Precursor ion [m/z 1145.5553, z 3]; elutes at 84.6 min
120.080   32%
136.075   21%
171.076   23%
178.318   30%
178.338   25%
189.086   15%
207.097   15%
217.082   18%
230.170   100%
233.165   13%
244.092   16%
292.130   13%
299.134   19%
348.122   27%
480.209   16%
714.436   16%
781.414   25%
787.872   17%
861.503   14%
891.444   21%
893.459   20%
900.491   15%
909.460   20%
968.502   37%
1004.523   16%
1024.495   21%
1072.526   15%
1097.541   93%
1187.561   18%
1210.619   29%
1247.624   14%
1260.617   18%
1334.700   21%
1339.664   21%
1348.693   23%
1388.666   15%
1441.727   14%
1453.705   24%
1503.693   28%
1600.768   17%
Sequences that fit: {"STQYMK[TMT6plex]EYQDAFLFNELK[TMT6plex]GETMDTS": "high"}
Modifications: a TMT 6/10/11-plex tag on K6 and a TMT 6/10/11-plex tag on K18
Chemical formula: C146[13C]8H234N32[15N]2O50S2
Monoisotopic mass: 3433.6464 Da
Explained intensity: 68%
Protein: RuvB-like 2 (RUVBL2, Q9Y230)
Protein positions: 439-463
Protein's organism: Homo sapiens
Neutral mass: 3433.644 Da
Order not shown by the fragments: S1-T2, Q3-Y4, M5-K6, F12-L13, L17-D23, T24-S25
Fragment assignments:
ion	m/z
imm(F)	120.080
imm(Y)	136.075
b_2-H2O	171.076
b_2	189.086
y_2	207.097
internal-DT	217.082
cleaved tag	230.170
internal-QD	244.092
internal-QY	292.130
b_3-H2O	299.134
internal-TMD	348.122
b_4	480.209
internal-NELK[TMT6plex]	714.436
internal-YMK[TMT6plex]E	781.414
b_11^2	787.872
b_6	968.502
b_7	1097.541
y_9	1210.619
b_8	1260.617
y_10	1339.664
b_9	1388.666
y_11	1453.705
b_10	1503.693
y_12	1600.768

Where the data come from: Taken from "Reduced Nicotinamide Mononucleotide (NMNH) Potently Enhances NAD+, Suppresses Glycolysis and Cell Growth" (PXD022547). Organism of origin: Homo sapiens. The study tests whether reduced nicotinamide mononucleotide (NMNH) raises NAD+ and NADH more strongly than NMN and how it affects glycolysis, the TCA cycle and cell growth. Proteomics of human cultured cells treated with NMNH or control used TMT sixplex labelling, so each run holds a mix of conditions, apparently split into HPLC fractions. Sample details: material: cultured cells. The sample was digested using trypsin. Instrument used: Orbitrap Fusion Lumos. Fragmentation used: HCD.